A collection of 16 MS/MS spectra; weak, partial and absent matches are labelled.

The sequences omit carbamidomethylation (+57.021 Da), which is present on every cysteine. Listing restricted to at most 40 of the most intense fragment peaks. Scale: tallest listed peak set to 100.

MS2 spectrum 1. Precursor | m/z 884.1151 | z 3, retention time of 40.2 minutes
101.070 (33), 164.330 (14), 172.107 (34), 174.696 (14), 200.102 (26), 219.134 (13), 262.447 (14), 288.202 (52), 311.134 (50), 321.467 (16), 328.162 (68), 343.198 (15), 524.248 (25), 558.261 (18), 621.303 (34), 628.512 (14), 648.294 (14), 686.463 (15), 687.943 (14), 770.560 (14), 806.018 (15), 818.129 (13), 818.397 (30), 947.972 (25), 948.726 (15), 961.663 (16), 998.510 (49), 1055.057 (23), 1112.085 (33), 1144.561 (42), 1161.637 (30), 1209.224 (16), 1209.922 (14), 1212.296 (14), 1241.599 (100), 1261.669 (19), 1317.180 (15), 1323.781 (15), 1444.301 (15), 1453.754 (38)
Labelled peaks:
288.202: y2 +IR
818.397: y7
524.248: y10++ +AGT
1144.561: y11 +P
1241.599: y12 +P
621.303: y12++
947.972: y18++
998.510: y19++ +T
1055.057: y20++ +L
200.102: b2 +QA
328.162: b3 +Q
311.134: b3-NH3
101.070: a1
172.107: a2
343.198: int. VDK
Call: QAQVNLTVVDKPDPPAGTPCASDIR selected as M+1
Reliability: highly likely
Organism: Homo sapiens

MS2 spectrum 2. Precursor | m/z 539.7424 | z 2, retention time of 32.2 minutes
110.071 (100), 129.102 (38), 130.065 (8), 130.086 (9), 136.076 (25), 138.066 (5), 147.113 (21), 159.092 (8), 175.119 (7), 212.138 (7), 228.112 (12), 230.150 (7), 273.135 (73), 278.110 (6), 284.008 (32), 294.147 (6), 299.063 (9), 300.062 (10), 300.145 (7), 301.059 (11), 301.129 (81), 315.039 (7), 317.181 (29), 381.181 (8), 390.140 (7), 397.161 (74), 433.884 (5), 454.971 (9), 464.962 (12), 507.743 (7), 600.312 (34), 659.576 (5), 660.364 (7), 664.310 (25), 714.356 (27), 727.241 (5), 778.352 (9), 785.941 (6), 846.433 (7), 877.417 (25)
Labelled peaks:
147.113: y1 +K
294.147: y2 +M[+15.9949]
381.181: y3 +S
664.310: y5 +PW
778.352: y6 +N
301.129: b2 +HY
129.102: y1-H2O
130.086: y1-NH3
230.150: y2-CH4SO
317.181: y3-CH4SO
600.312: y5-CH4SO
714.356: y6-CH4SO
877.417: y7-CH4SO
397.161: b3-H2O
273.135: a2
507.743: precursor-CH4SO++
278.110: int. YN
110.071: immonium H
136.076: immonium Y
159.092: immonium W
Call: HYNPWSM[+15.9949]K
Reliability: almost certain
Precursor mass error: +0.0 ppm
Organism: Homo sapiens

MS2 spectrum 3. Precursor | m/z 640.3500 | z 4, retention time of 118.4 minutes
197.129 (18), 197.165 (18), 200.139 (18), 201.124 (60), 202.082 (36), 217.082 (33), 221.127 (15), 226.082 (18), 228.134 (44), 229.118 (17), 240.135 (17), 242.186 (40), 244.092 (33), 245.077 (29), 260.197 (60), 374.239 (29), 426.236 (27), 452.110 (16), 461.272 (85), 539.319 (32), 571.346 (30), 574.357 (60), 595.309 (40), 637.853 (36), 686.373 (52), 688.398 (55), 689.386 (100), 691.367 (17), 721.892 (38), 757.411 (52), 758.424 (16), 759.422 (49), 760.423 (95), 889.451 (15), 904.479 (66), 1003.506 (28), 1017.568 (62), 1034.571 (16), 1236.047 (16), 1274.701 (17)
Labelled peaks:
260.197: y2 +LK
374.239: y3 +N
461.272: y4 +S
574.357: y5 +L
689.386: y6 +N[+0.9840]
760.423: y7 +A
1003.506: y9 +NE
242.186: b2 +KI
571.346: b5 +SEL
686.373: b6 +D
757.411: b7 +A
904.479: b8 +F
1017.568: b9 +L
1274.701: b11 +KE
637.853: b11++
721.892: b13++ +PA
200.139: int. LN-CO
201.124: int. IS
202.082: int. SN
217.082: int. SE
226.082: int. NE-H2O
228.134: int. LN
229.118: int. LD
244.092: int. NE
426.236: int. KEPA
Call: KISELDAFLKEPALNEAN[+0.9840]LSNLK
Reliability: almost certain
Precursor mass error: +2.7 ppm
Organism: Homo sapiens

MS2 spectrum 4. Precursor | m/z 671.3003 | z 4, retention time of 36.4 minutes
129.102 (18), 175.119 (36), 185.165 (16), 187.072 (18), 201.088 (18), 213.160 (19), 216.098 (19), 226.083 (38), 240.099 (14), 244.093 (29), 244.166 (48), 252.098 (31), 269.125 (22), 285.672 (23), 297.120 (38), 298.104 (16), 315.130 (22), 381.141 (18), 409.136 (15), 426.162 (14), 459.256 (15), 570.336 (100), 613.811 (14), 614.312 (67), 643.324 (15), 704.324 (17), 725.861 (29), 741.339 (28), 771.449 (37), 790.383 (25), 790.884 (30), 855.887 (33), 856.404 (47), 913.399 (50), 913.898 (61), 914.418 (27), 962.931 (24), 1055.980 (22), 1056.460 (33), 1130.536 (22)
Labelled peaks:
175.119: y1 +R
570.336: y5
285.672: y5++
613.811: y11++
725.861: y13++ +SH
790.383: y14++ +E
1055.980: y19++
704.324: y19+++
244.093: b2 +EN
315.130: b3 +A
226.083: b2-H2O
297.120: b3-H2O
298.104: b3-NH3
426.162: b4-H2O
216.098: a2
187.072: int. GE
201.088: int. AE
790.884: y14++ isotope
Call: ENAEQGEVDMESHRN[+0.9840]ANAEPAVQR
Reliability: about even
Could also be: ENAEQGEVDMESHRNAN[+0.9840]AEPAVQR - less likely
These differ only in where the modification sits.
Organism: Homo sapiens

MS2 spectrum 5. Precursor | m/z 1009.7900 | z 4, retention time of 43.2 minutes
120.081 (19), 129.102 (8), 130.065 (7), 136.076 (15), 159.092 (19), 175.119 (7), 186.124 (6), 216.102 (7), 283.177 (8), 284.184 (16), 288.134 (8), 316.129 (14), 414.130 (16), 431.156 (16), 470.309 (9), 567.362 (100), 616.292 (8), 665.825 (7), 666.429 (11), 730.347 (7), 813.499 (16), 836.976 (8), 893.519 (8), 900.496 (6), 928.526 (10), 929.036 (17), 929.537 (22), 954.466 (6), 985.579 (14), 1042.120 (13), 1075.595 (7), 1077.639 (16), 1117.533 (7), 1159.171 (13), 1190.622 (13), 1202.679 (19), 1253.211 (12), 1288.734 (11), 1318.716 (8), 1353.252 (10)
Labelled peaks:
175.119: y1 +R
470.309: y4 +PVV
567.362: y5 +P
284.184: y5++
666.429: y6 +V
813.499: y7 +F
928.526: y8 +D
1075.595: y9 +F
1190.622: y10 +D
1318.716: y11 +K
836.976: y14++ +LQL
893.519: y15++ +L
929.036: y16++ +A
985.579: y17++ +L
1042.120: y18++ +L
1077.639: y19++ +A
1159.171: y20++ +Y
1202.679: y21++ +S
1253.211: y22++ +T
1288.734: y23++ +A
1353.252: y24++ +E
316.129: b2 +WE
431.156: b3 +D
954.466: b8
1117.533: b9 +Y
616.292: b10++ +N
665.825: b11++ +V
730.347: b12++ +E
288.134: a2
186.124: int. GK
283.177: int. PGK
120.081: immonium F
136.076: immonium Y
159.092: immonium W
929.537: y16++ isotope
Call: WEDPGKQLYNVEATSYALLALLQLKDFDFVPPVVR selected as M+1
Reliability: highly likely
Organism: Homo sapiens

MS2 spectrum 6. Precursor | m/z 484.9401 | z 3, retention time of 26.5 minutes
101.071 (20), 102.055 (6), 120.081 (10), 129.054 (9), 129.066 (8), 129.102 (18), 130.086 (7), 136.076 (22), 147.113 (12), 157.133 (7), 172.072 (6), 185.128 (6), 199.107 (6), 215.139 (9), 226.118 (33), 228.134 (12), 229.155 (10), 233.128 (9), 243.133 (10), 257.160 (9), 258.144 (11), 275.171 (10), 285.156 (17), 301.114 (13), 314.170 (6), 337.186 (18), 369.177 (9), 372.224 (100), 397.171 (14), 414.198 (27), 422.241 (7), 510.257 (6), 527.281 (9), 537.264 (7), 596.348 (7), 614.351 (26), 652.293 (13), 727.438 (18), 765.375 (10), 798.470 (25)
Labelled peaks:
147.113: y1 +K
275.171: y2 +Q
372.224: y3 +P
614.351: y5 +EL
727.438: y6 +L
798.470: y7 +A
228.134: b2 +LN
285.156: b3 +G
414.198: b4 +E
527.281: b5 +I
129.102: y1-H2O
130.086: y1-NH3
258.144: y2-NH3
397.171: b4-NH3
510.257: b5-NH3
257.160: a3
157.133: int. AL-CO
172.072: int. NG
185.128: int. AL
215.139: int. EI-CO
226.118: int. PQ
243.133: int. EI
301.114: int. NGE
314.170: int. ALE
101.071: immonium Q
102.055: immonium E
Call: LNGEIQALELPQK
Reliability: almost certain
Precursor mass error: +0.1 ppm
Organism: Homo sapiens

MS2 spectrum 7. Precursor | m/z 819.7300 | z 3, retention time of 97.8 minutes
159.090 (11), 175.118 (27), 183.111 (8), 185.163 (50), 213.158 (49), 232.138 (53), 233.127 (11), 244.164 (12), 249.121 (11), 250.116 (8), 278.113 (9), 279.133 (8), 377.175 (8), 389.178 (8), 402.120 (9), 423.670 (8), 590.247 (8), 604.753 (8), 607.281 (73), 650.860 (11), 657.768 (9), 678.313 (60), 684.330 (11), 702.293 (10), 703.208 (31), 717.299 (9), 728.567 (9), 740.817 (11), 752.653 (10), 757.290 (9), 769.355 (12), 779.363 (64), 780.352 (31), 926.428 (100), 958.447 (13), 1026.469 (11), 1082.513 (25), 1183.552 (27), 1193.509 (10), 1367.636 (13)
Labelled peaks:
175.118: y1 +R
232.138: y2 +G
607.281: y5 +PYD
678.313: y6 +A
779.363: y7 +T
926.428: y8 +F
1082.513: y10 +GV
1183.552: y11 +T
1367.636: y13 +PS
684.330: y13++
958.447: y18++
213.158: b2 +VL
590.247: y5-NH3
185.163: a2
249.121: int. FT
250.116: int. YN-CO
278.113: int. YN
402.120: int. NDGD
Call: VLVNDGDVYNPSTGVFTAPYDGR selected as M+1
Reliability: highly likely
Organism: Homo sapiens

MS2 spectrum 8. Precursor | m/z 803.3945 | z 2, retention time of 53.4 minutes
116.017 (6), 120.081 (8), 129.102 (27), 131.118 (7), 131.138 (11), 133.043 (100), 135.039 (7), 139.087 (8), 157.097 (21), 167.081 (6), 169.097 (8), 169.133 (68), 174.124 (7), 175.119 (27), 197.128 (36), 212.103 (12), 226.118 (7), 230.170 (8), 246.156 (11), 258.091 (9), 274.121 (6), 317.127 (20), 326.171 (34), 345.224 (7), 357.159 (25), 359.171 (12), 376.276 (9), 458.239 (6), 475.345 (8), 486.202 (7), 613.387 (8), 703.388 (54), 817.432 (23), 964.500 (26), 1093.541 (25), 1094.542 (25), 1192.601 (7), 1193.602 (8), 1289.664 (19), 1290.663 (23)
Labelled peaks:
175.119: y1 +R
246.156: y2 +A
345.224: y3 +V
703.388: y6 +PNF
817.432: y7 +N
964.500: y8 +F
1093.541: y9 +E
1192.601: y10 +V
1289.664: y11 +P
157.097: b1 +[+43.0058]-I
317.127: b2 +C
129.102: a1
326.171: int. PVE
357.159: int. CPV
359.171: int. FNP
458.239: int. PNFV
486.202: int. CPVE
120.081: immonium F
133.043: immonium C(cam)
1094.542: y9 isotope
1193.602: y10 isotope
1290.663: y11 isotope
Call: [+43.0058]-ICPVEFNPNFVAR
Reliability: almost certain
Precursor mass error: -1.6 ppm
Organism: Homo sapiens

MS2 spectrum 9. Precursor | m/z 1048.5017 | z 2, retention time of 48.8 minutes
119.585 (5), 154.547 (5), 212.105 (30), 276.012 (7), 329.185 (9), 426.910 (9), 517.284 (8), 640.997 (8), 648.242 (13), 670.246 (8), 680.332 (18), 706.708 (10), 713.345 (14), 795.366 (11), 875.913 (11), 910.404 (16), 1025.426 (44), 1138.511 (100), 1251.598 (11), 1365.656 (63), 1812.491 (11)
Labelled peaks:
517.284: y5
795.366: y7 +DY
910.404: y8 +D
1025.426: y9 +D
1138.511: y10 +L
1251.598: y11 +I
1365.656: y12 +N
329.185: b4
212.105: b3-H2O
713.345: b8-H2O
Call: GTAVSN[+0.9840]SLNILDDDYNGQAK
Reliability: highly likely
Precursor mass error: +8.7 ppm
Organism: Homo sapiens

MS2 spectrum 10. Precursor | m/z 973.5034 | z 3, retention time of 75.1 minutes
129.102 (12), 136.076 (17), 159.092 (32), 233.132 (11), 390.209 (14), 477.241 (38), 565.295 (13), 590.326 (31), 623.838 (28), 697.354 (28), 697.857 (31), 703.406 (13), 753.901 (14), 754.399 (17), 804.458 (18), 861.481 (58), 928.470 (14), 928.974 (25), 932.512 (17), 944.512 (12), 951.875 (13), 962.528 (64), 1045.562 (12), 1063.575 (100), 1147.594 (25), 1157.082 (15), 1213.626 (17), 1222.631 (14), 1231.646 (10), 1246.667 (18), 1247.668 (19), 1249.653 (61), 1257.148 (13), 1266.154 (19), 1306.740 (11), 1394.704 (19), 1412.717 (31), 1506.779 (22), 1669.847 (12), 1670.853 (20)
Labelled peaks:
390.209: y3 +SQR
477.241: y4 +S
590.326: y5 +I
703.406: y6 +I
804.458: y7 +T
861.481: y8 +G
962.528: y9 +T
1063.575: y10 +T
1249.653: y11 +W
1412.717: y12 +Y
932.512: b8
1147.594: b10 +TN
1246.667: b11 +V
623.838: b11++
697.354: b12++ +M[+15.9949]
1506.779: b13 +L
753.901: b13++
1669.847: b14 +Y
928.470: b15++ +W
944.512: y9-H2O
1045.562: y10-H2O
1231.646: y11-H2O
1394.704: y12-H2O
697.857: y12-H2O++
754.399: y13-H2O++
565.295: b10-H2O++
136.076: immonium Y
159.092: immonium W
928.974: b15++ isotope
1247.668: b11 isotope
1670.853: b14 isotope
Call: KFSLDDLLTNVM[+15.9949]LYWTTGTIISSQR
Reliability: almost certain
Precursor mass error: -0.4 ppm
Organism: Homo sapiens

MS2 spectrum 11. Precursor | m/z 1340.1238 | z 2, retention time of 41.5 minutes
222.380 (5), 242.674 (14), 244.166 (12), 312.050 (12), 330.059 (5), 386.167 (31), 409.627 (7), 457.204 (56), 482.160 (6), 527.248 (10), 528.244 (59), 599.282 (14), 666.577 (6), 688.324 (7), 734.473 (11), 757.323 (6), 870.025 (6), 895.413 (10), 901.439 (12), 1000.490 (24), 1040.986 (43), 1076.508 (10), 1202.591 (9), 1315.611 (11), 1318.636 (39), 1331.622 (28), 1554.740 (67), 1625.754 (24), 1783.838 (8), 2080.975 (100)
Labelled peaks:
244.166: y2 +PK
688.324: y6
1000.490: y9 +PSK
1315.611: y12 +GEE
1554.740: y15 +PAA
1625.754: y16 +A
1783.838: y18 +SA
2080.975: y21 +PAE
1040.986: y21++
1076.508: y22++ +A
386.167: b4
457.204: b5 +A
528.244: b6 +A
599.282: b7 +A
1331.622: precursor-NH3++
527.248: int. PAESAA
Call: [+43.0058]-AAEAAAAPAESAAPAAGEEPSKEEGEPK
Reliability: highly likely
Precursor mass error: +0.9 ppm
Organism: Homo sapiens

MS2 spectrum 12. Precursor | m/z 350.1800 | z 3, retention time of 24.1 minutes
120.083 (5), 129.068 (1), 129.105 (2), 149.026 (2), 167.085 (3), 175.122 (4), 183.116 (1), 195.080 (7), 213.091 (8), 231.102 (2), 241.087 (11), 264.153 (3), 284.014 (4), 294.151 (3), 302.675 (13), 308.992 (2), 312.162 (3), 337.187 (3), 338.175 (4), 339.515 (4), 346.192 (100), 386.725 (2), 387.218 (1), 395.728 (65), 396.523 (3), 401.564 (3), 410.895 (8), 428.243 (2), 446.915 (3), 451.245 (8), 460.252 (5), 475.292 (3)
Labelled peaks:
175.122: y1 +R
302.675: y4++ +SWR
346.192: y5++ +S
294.151: y4-NH3++
231.102: a2
Call: EEVSSWRR
Reliability: more likely than not

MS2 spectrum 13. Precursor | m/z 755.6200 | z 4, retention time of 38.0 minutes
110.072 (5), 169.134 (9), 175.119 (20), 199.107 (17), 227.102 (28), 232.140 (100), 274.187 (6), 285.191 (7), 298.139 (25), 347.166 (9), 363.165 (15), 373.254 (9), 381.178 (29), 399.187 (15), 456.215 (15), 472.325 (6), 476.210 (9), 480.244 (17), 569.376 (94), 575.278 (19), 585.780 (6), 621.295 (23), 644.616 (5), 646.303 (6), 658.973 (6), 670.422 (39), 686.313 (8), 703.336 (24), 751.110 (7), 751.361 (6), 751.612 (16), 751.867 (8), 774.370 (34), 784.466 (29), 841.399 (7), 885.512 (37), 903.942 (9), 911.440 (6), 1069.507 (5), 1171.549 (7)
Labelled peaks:
175.119: y1 +R
232.140: y2 +G
347.166: y3 +D
476.210: y4 +E
575.278: y5 +V
703.336: y6 +Q
774.370: y7 +A
911.440: y8 +H
456.215: y8++
1069.507: y10 +GT
585.780: y11++ +T
621.295: y12++ +A
686.313: y6-NH3
751.110: precursor-H2O++++
751.361: precursor-NH3++++
110.072: immonium H
751.612: precursor-NH3++++ isotope
751.867: precursor-NH3++++ 2nd isotope
Call: CMTNTPVVVREGATVYATGTHAQVEDGR
Reliability: highly likely
Precursor mass error: +7.3 ppm
Organism: Homo sapiens

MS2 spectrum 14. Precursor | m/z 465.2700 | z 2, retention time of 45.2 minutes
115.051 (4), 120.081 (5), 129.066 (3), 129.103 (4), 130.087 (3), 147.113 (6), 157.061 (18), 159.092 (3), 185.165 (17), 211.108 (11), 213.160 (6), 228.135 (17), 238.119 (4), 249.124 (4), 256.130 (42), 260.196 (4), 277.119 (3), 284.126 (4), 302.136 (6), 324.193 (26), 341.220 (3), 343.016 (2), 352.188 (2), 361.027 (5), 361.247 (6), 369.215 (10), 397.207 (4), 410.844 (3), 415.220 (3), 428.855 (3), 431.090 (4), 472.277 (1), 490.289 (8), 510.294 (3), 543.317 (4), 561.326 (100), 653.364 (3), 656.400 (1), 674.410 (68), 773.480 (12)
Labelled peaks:
147.113: y1 +K
260.196: y2 +I
361.247: y3 +T
490.289: y4 +E
561.326: y5 +A
674.410: y6 +I
773.480: y7 +V
157.061: b1 +[+42.0106]-N
256.130: b2 +V
369.215: b3 +I
129.103: y1-H2O
130.087: y1-NH3
472.277: y4-H2O
543.317: y5-H2O
656.400: y6-H2O
238.119: b2-H2O
352.188: b3-NH3
129.066: a1
228.135: a2
341.220: a3
185.165: int. VI-CO
213.160: int. VI
284.126: int. AET-H2O
302.136: int. AET
415.220: int. IAET
Call: [+42.0106]-NVIAETIK
Reliability: almost certain
Precursor mass error: +2.7 ppm
Organism: Homo sapiens

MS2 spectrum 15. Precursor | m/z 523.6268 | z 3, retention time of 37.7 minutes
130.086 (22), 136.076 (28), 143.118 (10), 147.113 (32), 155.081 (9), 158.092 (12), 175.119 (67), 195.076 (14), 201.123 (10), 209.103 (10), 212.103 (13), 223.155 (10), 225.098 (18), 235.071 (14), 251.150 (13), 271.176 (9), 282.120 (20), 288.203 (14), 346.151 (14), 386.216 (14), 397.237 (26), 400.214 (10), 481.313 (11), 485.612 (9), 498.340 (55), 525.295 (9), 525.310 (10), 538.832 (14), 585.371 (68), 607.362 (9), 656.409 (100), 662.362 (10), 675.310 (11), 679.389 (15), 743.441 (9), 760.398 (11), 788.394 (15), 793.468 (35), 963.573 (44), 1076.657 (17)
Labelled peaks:
175.119: y1 +R
288.203: y2 +L
498.340: y4 +PL
585.371: y5 +S
656.409: y6 +A
793.468: y7 +H
397.237: y7++
963.573: y9 +GL
1076.657: y10 +L
538.832: y10++
607.362: y11++ +H
679.389: y13++ +GS
485.612: y14+++ +P
212.103: b2 +NP
158.092: y1-NH3
271.176: y2-NH3
481.313: y4-NH3
195.076: b2-NH3
155.081: int. PG
209.103: int. HA
223.155: int. HL-CO
225.098: int. SH
251.150: int. HL
282.120: int. GSH
Call: NPGSHLGLHASPLLR
Reliability: almost certain
Precursor mass error: +0.2 ppm
Organism: Homo sapiens

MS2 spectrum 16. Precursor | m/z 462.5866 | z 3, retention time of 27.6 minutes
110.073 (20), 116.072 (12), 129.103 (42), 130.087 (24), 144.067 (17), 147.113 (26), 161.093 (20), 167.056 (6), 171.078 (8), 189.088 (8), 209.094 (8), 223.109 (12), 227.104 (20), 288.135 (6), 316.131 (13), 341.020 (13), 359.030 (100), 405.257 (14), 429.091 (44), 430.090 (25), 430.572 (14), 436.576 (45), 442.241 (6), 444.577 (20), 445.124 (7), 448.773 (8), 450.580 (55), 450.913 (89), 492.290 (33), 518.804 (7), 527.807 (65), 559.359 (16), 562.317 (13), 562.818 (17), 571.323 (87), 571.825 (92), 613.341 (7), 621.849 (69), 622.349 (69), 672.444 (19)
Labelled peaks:
147.113: y1 +K
559.359: y5
672.444: y6 +L
405.257: y7++ +H
448.773: y8++ +S
492.290: y9++ +S
527.807: y10++ +A
571.323: y11++ +S
621.849: y12++ +T
144.067: b1 +[+42.0106]-T
129.103: y1-H2O
130.087: y1-NH3
518.804: y10-H2O++
562.317: y11-H2O++
613.341: y12-NH3++
227.104: b2-H2O
116.072: a1
110.073: immonium H
562.818: y11-H2O++ isotope
571.825: y11++ isotope
622.349: y12++ isotope
Call: [+42.0106]-TTSASSHLNKGIK
Reliability: almost certain
Precursor mass error: +5.0 ppm
Organism: Homo sapiens

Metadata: The material is from Homo sapiens. The digest was prepared with trypsin. Peptide fragmentation: HCD.